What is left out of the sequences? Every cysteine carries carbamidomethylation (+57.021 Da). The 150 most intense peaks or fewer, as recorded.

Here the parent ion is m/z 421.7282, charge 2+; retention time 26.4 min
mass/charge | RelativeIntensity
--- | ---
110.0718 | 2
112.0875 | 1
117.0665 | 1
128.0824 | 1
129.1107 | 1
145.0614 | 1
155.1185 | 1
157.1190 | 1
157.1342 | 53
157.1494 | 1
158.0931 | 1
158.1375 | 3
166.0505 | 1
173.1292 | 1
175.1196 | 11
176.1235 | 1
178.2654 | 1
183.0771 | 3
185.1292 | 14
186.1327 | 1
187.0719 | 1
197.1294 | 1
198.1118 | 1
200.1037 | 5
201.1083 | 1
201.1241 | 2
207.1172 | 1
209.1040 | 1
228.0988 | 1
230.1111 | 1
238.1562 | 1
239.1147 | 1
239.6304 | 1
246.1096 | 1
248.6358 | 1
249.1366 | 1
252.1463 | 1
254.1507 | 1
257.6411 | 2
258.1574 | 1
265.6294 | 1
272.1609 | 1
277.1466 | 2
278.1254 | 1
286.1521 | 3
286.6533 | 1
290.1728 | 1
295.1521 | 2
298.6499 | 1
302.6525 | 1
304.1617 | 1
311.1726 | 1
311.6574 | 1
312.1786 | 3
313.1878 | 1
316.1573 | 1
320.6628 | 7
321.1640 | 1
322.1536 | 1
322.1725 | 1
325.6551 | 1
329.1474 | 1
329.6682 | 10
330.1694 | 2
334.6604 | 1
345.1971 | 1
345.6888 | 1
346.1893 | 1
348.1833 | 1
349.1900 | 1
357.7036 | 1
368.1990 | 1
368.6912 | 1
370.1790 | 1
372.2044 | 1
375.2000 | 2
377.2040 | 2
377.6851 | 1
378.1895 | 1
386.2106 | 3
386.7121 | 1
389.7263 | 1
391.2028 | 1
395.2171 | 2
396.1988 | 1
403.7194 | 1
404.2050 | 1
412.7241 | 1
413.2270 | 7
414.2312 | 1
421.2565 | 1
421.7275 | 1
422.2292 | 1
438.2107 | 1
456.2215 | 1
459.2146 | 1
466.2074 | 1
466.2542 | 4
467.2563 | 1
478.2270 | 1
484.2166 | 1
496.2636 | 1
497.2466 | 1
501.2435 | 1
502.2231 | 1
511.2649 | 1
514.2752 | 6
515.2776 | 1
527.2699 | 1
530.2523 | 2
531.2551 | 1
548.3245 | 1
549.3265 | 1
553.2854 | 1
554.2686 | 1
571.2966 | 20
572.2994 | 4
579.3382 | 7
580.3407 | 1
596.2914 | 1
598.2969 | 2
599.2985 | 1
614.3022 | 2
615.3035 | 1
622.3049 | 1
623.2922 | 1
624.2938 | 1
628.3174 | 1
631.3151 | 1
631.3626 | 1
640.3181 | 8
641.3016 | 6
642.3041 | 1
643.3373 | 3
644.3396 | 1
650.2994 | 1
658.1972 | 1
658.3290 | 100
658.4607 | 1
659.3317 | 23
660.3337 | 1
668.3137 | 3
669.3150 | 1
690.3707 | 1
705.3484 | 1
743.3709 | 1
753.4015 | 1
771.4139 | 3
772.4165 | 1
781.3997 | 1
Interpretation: ALSGTTHR
ID confidence: 0.99
Mods: none | Monoisotopic mass: 841.4406 Da | Mass error: +1.5 ppm | Matched intensity: 79% | Source protein: 7-methyl-GTP pyrophosphatase (RHE_CH00002, Q2KEA0) | Location: 101-108 | Species: Rhizobium etli | Observed mass: 841.442 Da
Peak annotations:
ion	m/z
imm. H	110.0718
imm. R-NH3	112.0875
internal SG-CO	117.0665
internal SG	145.0614
a2	157.1342
y1-NH3	158.0931
a2 13C	158.1375
internal LS-CO	173.1292
y1	175.1196
y1 13C	176.1235
b2	185.1292
b2 13C	186.1327
internal LS	201.1241
internal SGT-H2O	228.0988
internal TH	239.1147
internal SGT	246.1096
y4-H2O^2	248.6358
y4-H2O^2 13C	249.1366
b3-H2O	254.1507
y4^2	257.6411
b3	272.1609
y5-H2O^2	277.1466
y5^2	286.1521
y5^2 13C	286.6533
y2-NH3	295.1521
b4-H2O	311.1726
y2	312.1786
y6-H2O^2	320.6628
y6-H2O^2 13C	321.1640
y6^2	329.6682
y6^2 13C	330.1694
y7-H2O^2	377.2040
y7^2	386.2106
y7^2 13C	386.7121
y3-H2O	395.2171
y3-NH3	396.1988
precursor-H2O^2	412.7241
y3	413.2270
y3 13C	414.2312
precursor^2	421.7275
precursor^2 13C	422.2292
y4-H2O	496.2636
y4-NH3	497.2466
y4	514.2752
y4 13C	515.2776
y5-H2O	553.2854
y5-NH3	554.2686
y5	571.2966
y5 13C	572.2994
y6-H2O	640.3181
y6-NH3	641.3016
y6-NH3 13C	642.3041
y6	658.3290
y6 13C	659.3317
y6 13C2	660.3337
y7-H2O	753.4015
y7	771.4139
y7 13C	772.4165

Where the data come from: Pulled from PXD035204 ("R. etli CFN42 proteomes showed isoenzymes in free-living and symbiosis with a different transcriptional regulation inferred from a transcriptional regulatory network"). The sample derives from Rhizobium etli CFN 42. Proteolysis: trypsin. Note that the data were acquired on LTQ with HCD fragmentation.